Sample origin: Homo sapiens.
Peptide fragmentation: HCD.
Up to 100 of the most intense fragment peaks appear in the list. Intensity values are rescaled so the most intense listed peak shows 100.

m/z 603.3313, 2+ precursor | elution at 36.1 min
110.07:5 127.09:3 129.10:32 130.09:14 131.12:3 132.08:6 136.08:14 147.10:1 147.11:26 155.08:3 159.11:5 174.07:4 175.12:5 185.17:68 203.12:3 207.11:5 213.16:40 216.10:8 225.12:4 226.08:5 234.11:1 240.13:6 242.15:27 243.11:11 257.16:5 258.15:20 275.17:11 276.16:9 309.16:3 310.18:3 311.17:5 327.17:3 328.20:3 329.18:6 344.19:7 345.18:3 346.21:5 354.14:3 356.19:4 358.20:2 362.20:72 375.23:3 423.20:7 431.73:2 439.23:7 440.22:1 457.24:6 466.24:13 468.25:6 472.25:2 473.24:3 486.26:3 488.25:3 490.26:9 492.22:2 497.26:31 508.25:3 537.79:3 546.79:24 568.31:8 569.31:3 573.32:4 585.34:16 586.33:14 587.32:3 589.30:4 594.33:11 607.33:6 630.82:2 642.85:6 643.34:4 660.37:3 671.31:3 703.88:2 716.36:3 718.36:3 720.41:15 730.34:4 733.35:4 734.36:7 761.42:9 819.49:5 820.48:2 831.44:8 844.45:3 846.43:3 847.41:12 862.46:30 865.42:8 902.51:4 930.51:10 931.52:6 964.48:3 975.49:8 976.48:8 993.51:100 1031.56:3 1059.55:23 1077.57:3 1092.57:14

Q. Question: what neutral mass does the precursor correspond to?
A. Subtract 1.00728 from the m/z and multiply the result by 2: 1204.648 Da.

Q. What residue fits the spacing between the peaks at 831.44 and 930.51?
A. The difference is 99.07, which corresponds to valine (V), residue mass 99.07.

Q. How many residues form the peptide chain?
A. 10 residues in total.

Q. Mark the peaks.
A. y(1)-H2O (129.10), y(1)-NH3 (130.09), y(1) (147.11), a(2) (185.17), b(2) (213.16), y(2)-H2O (258.15), y(2) (276.16), y(3)-NH3 (358.20), y(3) (375.23), y(7)++ (431.73), b(8)-NH3++ (457.24), y(4)-H2O (486.26), y(8)-H2O++ (488.25), y(8)++ (497.26), y(9)-H2O++ (537.79), y(9)++ (546.79), parent-H2O++ (594.33), y(5)-NH3 (643.34), y(5) (660.37), y(6) (761.42), b(7) (831.44), y(7)-H2O (844.45), y(7) (862.46), a(8) (902.51), b(8) (930.51), y(8)-H2O (975.49), y(8)-NH3 (976.48), y(8) (993.51), a(9) (1031.56), b(9) (1059.55), y(9) (1092.57)

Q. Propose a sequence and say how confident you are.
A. IVMTTREVEK, 0.99